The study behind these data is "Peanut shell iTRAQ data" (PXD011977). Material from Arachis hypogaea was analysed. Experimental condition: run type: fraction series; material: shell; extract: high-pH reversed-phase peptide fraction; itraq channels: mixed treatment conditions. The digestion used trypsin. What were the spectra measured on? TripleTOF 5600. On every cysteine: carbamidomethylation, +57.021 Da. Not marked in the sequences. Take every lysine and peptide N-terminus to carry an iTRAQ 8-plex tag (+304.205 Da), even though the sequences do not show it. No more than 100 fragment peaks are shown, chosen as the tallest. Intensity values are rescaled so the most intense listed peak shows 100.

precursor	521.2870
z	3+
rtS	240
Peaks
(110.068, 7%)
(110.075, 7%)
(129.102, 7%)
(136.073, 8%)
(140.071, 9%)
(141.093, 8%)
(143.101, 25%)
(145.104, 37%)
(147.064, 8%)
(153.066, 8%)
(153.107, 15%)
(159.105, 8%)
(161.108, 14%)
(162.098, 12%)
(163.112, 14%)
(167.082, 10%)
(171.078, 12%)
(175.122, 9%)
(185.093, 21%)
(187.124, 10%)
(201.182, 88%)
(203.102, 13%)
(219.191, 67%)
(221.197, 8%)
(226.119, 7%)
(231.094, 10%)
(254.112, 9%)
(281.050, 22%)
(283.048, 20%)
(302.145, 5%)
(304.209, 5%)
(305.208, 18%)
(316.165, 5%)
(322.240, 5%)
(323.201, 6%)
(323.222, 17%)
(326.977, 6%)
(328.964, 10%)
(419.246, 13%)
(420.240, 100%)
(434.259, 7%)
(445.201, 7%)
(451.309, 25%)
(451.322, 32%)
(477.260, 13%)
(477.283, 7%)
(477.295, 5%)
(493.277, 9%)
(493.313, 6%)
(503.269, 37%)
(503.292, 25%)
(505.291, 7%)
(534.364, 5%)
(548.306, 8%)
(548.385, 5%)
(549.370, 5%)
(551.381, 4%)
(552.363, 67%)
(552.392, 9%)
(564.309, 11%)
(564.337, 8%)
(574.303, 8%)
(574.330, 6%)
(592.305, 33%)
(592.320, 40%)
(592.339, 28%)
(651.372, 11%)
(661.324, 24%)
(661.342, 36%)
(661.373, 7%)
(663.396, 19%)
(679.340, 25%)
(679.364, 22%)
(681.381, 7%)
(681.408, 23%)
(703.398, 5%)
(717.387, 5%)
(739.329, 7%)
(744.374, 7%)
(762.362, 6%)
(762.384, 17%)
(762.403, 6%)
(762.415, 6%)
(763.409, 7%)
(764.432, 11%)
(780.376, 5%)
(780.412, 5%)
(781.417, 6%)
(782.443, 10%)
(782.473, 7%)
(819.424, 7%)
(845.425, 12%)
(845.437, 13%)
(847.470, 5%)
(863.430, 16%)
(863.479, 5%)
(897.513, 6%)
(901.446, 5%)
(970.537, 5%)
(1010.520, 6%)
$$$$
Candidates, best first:
- DTASTTETK (prob. 99%)
Chemical formula: C51[13C]14H112N16[15N]2O25
Calculated mass: 1560.8456 Da
Matched intensity: 32%
Cleavages seen: 7 of 8
Identified fragments: 420.240 -> b1+, 451.322 -> y1+, 477.260 -> y6-NH3++, 503.269 -> b2-H2O+, 534.364 -> y2-H2O+, 552.363 -> y2+, 564.337 -> a3+, 574.303 -> b3-H2O+, 592.320 -> b3+, 661.342 -> b4-H2O+, 663.396 -> y3-H2O+, 679.364 -> b4+, 681.408 -> y3+, 762.384 -> b5-H2O+, 764.432 -> y4-H2O+, 780.412 -> b5+, 782.443 -> y4+, 863.430 -> b6-H2O+, 970.537 -> y6+